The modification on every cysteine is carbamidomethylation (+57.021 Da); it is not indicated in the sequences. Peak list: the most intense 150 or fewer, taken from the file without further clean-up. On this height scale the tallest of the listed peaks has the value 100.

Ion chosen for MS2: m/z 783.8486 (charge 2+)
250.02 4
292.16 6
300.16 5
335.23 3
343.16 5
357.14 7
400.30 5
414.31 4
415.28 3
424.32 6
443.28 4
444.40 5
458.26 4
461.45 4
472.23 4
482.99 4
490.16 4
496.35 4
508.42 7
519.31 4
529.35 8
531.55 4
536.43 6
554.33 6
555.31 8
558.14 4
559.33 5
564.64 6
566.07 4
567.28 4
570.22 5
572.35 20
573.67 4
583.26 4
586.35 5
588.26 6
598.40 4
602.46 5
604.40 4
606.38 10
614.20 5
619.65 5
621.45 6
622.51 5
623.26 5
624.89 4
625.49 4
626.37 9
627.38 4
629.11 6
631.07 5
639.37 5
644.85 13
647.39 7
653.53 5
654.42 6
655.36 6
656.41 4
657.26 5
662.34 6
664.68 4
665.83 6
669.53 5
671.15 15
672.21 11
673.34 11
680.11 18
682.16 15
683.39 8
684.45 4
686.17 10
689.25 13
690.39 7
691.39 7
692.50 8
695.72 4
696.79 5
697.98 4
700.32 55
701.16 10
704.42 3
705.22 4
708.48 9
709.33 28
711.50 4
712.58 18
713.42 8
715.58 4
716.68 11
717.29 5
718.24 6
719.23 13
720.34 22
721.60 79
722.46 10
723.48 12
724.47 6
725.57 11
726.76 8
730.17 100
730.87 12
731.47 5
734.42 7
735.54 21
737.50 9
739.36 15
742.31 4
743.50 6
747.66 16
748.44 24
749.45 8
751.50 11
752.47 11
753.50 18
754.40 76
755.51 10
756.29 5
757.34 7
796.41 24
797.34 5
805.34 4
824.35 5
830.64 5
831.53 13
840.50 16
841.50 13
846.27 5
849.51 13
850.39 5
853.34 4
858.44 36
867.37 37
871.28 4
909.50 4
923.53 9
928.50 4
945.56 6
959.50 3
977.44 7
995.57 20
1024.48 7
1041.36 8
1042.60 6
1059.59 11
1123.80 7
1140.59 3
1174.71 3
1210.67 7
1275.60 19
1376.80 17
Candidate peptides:
1. LENSQQASSNSETTA - near certain
Mods: none
Elemental formula: C60H99N19O30
Calculated monoisotopic mass: 1565.6805 Da
Share of listed intensity explained: 29%
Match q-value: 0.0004
Source protein: DUF1410 domain-containing protein (mhp446, Q600K9)
Organism: Mesomycoplasma hyopneumoniae
Precursor neutral mass: 1565.683 Da
Cleavage: one end was not made by the enzyme
Residues the ladder does not order: L1-N3, S4-Q5, S11-E12, T13-A15
Annotation: 292.16 [y3], 508.42 [y5], 709.33 [y7], 796.41 [y8], 867.37 [y9], 995.57 [y10], 1210.67 [y12], 357.14 [b3], 572.35 [b5], 700.32 [b6], 858.44 [b8], 945.56 [b9], 1059.59 [b10], 1275.60 [b12], 977.44 [y10-H2O], 554.33 [b5-H2O], 555.31 [b5-NH3], 753.50 [b7-H2O], 754.40 [b7-NH3], 840.50 [b8-H2O], 928.50 [b9-NH3], 701.16 [b6 iso1], 755.51 [b7-NH3 iso1], 797.34 [y8 iso1]

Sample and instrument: Organisms in this study: Mesomycoplasma hyopneumoniae 232 and Mycoplasma feriruminatoris. Sample details: strain: 232; material: cells; medium: Hayflick medium without glucose with 0.5% sodium pyruvate; time: 48 h growth. The peptides come from proteins digested with trypsin. MS2 spectra: CID, acquired on LTQ Orbitrap Velos. Low-resolution MS/MS; allow 0.5 m/z on fragment masses.